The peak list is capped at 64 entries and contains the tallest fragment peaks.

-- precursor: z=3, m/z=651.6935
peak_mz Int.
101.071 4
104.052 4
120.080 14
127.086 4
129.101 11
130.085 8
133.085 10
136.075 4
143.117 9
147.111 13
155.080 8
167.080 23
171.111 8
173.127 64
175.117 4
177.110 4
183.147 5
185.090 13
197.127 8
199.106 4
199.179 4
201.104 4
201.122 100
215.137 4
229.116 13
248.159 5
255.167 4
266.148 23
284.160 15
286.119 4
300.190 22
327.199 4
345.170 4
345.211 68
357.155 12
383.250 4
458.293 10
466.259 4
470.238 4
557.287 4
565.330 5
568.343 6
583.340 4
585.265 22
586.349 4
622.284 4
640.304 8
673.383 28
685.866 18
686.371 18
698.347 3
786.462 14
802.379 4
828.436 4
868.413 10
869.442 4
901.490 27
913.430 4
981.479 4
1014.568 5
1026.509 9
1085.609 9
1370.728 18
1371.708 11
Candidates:
#1 SIVPSVPGMALDLSQIPTK (prob. 0.99)
Modified residues: none; Formula: C87H149N21O27S; Theoretical neutral mass: 1952.0652 Da; Error: -3.4 ppm; Share of listed intensity explained: 82%; Backbone bonds with an ion: 13 of 18; Source protein: 2'-5'-oligoadenylate synthase 3 (OAS3, Q9Y6K5); Protein positions: 396-414; Species: Homo sapiens; Precursor neutral mass: 1952.059 Da; Order not shown by the fragments: S1-I2, P4-V6, P7-M9
Matched peaks: 201.122: b2+; 345.211: y3+; 173.127: a2+; 673.383: y6+; 901.490: y8+; 167.080: PS-H2O internal; 266.148: VPS-H2O internal; 585.265: PGMALD internal; 300.190: b3+; 686.371: y13++ isotope; 1370.728: y13+; 685.866: y13++; 284.160: VPS internal; 786.462: y7+; 147.111: y1+; 185.090: PS internal; 229.116: LD internal; 357.155: PGMA internal; 129.101: y1-H2O+; 458.293: y4+; 1085.609: y10+; 171.111: PT-CO internal; 155.080: PG internal; 197.127: VP internal; 130.085: y1-NH3+; 568.343: y5-H2O+; 248.159: y2+; 1014.568: y9+; 565.330: b6-H2O+; 470.238: PGMAL internal; 586.349: y5+; 466.259: b5-H2O+; 104.052: immonium M; 199.106: PT internal; 286.119: PGM internal; 583.340: b6+; 327.199: y3-H2O+; 101.071: immonium Q; 127.086: PG-CO internal

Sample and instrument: Sample source (organism): Homo sapiens. Method used for fragmentation: HCD.